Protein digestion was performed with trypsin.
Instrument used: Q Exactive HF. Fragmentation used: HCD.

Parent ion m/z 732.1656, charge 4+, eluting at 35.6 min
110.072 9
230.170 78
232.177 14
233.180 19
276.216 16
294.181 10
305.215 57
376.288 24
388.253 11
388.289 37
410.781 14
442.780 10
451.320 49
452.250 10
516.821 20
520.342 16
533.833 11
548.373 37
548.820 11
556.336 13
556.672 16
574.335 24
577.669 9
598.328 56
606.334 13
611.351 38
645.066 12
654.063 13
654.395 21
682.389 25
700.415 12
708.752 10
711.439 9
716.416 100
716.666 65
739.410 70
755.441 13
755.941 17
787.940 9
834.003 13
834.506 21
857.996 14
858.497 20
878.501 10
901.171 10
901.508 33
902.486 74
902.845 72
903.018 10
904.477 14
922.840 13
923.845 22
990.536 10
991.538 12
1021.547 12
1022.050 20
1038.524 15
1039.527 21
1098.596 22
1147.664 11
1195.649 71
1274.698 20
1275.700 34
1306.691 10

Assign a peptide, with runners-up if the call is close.
[+304.2071]-M[+15.9949]K[+304.2071]PDDSK[+304.2071]PPVYGAC[+57.0215]K[+304.2071] (confident)

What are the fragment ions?
294.18: int. PPV; 305.22: cleaved tag; 442.78: b2^2; 451.32: y1; 452.25: b1; 548.82: b4^2; 577.67: b7^3; 598.33: y8^2; 606.33: b5^2; 611.35: y2; 682.39: y3; 739.41: y4; 858.00: y10^2; 858.50: y10^2 iso1; 1021.55: y13^2; 1022.05: y13^2 iso1; 1098.60: y7; 1147.66: b5-CH4SO; 1195.65: y8

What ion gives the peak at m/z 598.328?
Ion: y8^2. m/z: 598.328. Corresponds to the last 8 residues (PPVYGACK), charge 2+.

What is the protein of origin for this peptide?
Fumarylacetoacetase (FAH, P16930), residues 180 to 194.

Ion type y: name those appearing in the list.
y1, y2, y3, y4, y7, y8, y10 and y13.